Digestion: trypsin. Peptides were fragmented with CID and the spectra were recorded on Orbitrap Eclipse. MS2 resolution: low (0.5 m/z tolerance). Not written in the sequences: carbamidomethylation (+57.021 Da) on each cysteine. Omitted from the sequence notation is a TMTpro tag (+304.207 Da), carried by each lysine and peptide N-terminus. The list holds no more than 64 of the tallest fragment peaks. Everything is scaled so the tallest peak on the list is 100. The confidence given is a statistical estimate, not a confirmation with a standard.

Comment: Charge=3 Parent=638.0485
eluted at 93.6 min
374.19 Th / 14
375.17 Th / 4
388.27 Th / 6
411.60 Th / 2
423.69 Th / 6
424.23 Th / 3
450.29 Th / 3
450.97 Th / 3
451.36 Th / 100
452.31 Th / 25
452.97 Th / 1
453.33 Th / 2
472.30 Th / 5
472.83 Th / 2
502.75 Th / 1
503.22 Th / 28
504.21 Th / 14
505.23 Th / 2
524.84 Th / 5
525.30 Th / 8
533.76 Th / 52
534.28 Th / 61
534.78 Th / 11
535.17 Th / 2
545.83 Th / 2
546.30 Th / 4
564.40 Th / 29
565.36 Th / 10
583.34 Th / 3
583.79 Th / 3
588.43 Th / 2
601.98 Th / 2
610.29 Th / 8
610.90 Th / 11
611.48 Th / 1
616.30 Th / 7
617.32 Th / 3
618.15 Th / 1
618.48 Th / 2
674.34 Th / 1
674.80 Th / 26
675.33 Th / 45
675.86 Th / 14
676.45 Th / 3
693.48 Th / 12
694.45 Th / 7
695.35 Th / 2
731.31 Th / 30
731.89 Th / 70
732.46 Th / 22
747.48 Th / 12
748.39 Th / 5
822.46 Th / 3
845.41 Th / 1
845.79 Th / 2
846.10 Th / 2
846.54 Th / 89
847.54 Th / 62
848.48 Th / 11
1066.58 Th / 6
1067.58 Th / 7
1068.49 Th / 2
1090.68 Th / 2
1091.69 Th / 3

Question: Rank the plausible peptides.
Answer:
#1 LTVEVPFEELK | 0.99

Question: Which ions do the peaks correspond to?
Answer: 423.69 b5^2+, 451.36 y1, 452.31 y1 isotope, 472.30 b6^2+, 524.84 y6-H2O^2+, 534.28 y6^2+, 545.83 b7^2+, 564.40 y2, 565.36 y2 isotope, 583.34 y7^2+, 610.29 b8^2+, 618.48 b3, 675.33 b9^2+, 693.48 y3, 731.89 b10^2+, 747.48 b4, 748.39 b4 isotope, 822.46 y4, 846.54 b5, 847.54 b5 isotope, 1066.58 y6, 1090.68 b7

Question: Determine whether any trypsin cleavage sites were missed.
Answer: No missed sites.